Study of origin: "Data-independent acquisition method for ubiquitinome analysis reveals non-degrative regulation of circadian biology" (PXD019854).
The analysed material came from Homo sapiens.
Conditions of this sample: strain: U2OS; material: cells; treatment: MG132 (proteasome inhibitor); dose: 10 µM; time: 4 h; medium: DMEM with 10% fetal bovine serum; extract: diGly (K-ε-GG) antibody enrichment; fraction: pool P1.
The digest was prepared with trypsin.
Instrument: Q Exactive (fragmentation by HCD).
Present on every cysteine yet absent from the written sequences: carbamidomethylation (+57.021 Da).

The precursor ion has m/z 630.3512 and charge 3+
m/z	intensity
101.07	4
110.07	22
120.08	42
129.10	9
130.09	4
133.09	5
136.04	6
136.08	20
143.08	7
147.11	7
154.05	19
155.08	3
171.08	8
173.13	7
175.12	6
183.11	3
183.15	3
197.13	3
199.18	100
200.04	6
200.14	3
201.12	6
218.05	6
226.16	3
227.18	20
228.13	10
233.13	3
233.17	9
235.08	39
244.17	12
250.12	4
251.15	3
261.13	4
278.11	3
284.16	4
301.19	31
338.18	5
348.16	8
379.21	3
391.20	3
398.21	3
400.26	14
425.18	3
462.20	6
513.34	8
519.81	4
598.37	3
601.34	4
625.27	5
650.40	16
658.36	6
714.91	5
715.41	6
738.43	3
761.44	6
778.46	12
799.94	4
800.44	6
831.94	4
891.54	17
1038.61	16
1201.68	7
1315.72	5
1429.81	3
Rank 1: IISM[+15.9949]LNYFLQHLVGPK 99%
Modifications: oxidation on M4; Elemental formula: C89H141N21O22S; Precursor error: +2.0 ppm; Intensity explained: 84%; From protein: Ubiquitin conjugation factor E4 A (UBE4A, Q14139); Observed mass: 1888.032 Da; Stretches of unproven order: S3-M4
Matched peaks: 199.18 a2, 120.08 imm F, 235.08 SM[+15.9949] internal, 301.19 y3, 110.07 imm H, 136.08 imm Y, 227.18 b2, 891.54 y8, 1038.61 y9, 650.40 y6, 400.26 y4, 244.17 y2, 778.46 y7, 228.13 LN internal, 129.10 y1-H2O, 348.16 ISM[+15.9949] internal, 513.34 y5, 1201.68 y10, 173.13 IS-CO internal, 147.11 y1, 201.12 IS internal, 462.20 SM[+15.9949]LN internal, 658.36 y11^2, 800.44 y14-CH4SO^2 13C, 715.41 y12^2 13C, 761.44 y7-NH3, 1315.72 y11, 714.91 y12^2, 101.07 imm Q, 284.16 y3-NH3, 250.12 NY-CO internal, 831.94 y14^2, 799.94 y14-CH4SO^2, 130.09 y1-NH3, 261.13 M[+15.9949]L internal, 519.81 y9^2, 601.34 y10^2, 379.21 LQH internal, 425.18 NYF internal, 155.08 GP internal, 233.13 M[+15.9949]L-CO internal, 226.16 y2-H2O, 278.11 NY internal, 251.15 HL internal, 183.11 IS-H2O internal, 200.14 LN-CO internal, 391.20 LNY internal